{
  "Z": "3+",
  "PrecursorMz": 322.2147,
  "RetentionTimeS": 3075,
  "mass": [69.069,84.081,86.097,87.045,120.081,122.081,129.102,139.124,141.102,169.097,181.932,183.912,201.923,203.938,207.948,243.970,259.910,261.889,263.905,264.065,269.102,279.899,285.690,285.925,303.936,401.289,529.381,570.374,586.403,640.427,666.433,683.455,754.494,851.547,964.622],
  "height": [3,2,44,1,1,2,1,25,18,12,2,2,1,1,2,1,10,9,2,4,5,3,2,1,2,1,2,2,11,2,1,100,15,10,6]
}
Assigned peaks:
mz,ion
401.289,y(3) +RIL
529.381,y(4) +K
586.403,y(5) +G
683.455,y(6) +P
754.494,y(7) +A
851.547,y(8) +P
666.433,y(6)-NH3
141.102,int(PA-CO)
169.097,int(PA)
84.081,K-NH3 immonium
86.097,L/I immonium
Best candidate: IPAPGKRIL
Confidence: 99%
Also possible: none close
Modified residues: none | Molecular formula: C45H81N13O10 | Mass error: -0.7 ppm | Intensity explained: 70% | Backbone bonds with an ion: 6 of 8 | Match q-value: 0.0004 | Protein: DNA/RNA-binding protein KIN17 (KIN, O60870) | Protein's organism: Homo sapiens | Observed mass: 963.622 Da | Order not shown by the fragments: R7-L9

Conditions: The sample was prepared from Homo sapiens. Experimental condition: extract: MHC class I immunoprecipitated peptides. Undigested sample; no protease applied. Data acquired on orbitrap.